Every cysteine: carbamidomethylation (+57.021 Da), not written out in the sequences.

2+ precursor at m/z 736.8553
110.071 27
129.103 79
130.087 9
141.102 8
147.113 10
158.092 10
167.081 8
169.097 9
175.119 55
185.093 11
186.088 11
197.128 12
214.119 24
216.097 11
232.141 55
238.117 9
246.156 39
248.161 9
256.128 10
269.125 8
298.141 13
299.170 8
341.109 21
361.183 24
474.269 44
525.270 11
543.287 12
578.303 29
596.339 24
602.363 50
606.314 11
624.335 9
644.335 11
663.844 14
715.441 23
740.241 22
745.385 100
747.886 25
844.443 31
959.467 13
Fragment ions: 175.119 is y1 +R; 232.141 is y2 +G; 361.183 is y3 +E; 474.269 is y4 +I; 602.363 is y5 +K; 715.441 is y6 +I; 341.109 is b3 +(-17.03)-QDN; 158.092 is y1-NH3; 740.241 is b7-H2O
Match: (-17.03)-QDNSDNTIKIEGR
ID confidence: 99%
Elemental formula: C59H97N19O25
Monoisotopic mass: 1471.6903 Da
Precursor error: +3.9 ppm
Bonds covered: 7 of 12
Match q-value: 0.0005
Organism: Neurospora crassa
Precursor neutral mass: 1471.696 Da
Residues whose order the peaks leave open: Q1-N3, S4-T7

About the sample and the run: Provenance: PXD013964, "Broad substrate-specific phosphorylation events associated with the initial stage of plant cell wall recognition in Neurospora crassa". Sample: Neurospora crassa. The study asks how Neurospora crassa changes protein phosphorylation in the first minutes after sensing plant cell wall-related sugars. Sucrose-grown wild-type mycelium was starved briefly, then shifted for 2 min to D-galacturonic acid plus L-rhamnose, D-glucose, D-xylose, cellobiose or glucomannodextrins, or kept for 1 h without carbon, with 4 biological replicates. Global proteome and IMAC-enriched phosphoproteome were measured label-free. The sample: strain: FGSC 2489; genotype: wild type; medium: Vogel's salts, pre-grown on 2% sucrose; treatment: D-galacturonic acid + L-rhamnose; dose: 1 mM each; time: 2 minute. The enzyme used for digestion was trypsin. MS used: Q Exactive.